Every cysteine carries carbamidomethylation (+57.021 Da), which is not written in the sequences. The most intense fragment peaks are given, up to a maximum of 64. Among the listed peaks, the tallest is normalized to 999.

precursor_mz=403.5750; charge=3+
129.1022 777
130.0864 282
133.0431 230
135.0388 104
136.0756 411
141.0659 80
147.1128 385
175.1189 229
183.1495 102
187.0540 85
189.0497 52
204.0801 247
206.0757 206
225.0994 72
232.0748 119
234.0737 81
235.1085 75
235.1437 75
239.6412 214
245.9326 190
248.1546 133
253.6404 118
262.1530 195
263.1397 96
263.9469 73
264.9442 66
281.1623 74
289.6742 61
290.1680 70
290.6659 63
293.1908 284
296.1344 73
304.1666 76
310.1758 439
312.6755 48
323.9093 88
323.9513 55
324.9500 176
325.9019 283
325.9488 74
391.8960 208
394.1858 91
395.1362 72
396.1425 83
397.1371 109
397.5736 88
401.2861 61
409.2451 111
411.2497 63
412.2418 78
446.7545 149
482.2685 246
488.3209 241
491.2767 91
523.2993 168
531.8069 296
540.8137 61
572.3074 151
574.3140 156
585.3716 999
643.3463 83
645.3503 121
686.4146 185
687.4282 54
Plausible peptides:
1. KVASHTPSLLR - 0.99
Mods: none | Chemical formula: C53H93N17O15 | Error: -0.4 ppm | Intensity explained: 35% | Taxon: Homo sapiens | Precursor neutral mass: 1207.703 Da
Peak assignments:
129.1022 777 unassigned
130.0864 282 unassigned
133.0431 230 unassigned
135.0388 104 unassigned
136.0756 411 unassigned
141.0659 80 unassigned
147.1128 385 unassigned
175.1189 229 y1+
183.1495 102 unassigned
187.0540 85 unassigned
189.0497 52 unassigned
204.0801 247 unassigned
206.0757 206 unassigned
225.0994 72 unassigned
232.0748 119 unassigned
234.0737 81 unassigned
235.1085 75 unassigned
235.1437 75 unassigned
239.6412 214 unassigned
245.9326 190 unassigned
248.1546 133 unassigned
253.6404 118 b5-NH3++
262.1530 195 b5++
263.1397 96 unassigned
263.9469 73 unassigned
264.9442 66 unassigned
281.1623 74 unassigned
289.6742 61 unassigned
290.1680 70 unassigned
290.6659 63 unassigned
293.1908 284 y5++
296.1344 73 int ASH
304.1666 76 b6-NH3++
310.1758 439 unassigned
312.6755 48 b6++
323.9093 88 unassigned
323.9513 55 unassigned
324.9500 176 unassigned
325.9019 283 unassigned
325.9488 74 unassigned
391.8960 208 unassigned
394.1858 91 unassigned
395.1362 72 unassigned
396.1425 83 unassigned
397.1371 109 unassigned
397.5736 88 precursor-H2O+++
401.2861 61 y3+
409.2451 111 unassigned
411.2497 63 unassigned
412.2418 78 y7++
446.7545 149 y8-H2O++
482.2685 246 y9-H2O++
488.3209 241 y4+
491.2767 91 y9++
523.2993 168 b5+
531.8069 296 y10-H2O++
540.8137 61 y10++
572.3074 151 unassigned
574.3140 156 unassigned
585.3716 999 y5+
643.3463 83 unassigned
645.3503 121 unassigned
686.4146 185 y6+
687.4282 54 unassigned

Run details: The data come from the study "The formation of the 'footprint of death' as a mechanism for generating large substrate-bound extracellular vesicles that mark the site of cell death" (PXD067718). Sample source (organism): Homo sapiens. Enzymatic digestion was performed using trypsin. MS2 spectra: HCD, acquired on Orbitrap Eclipse.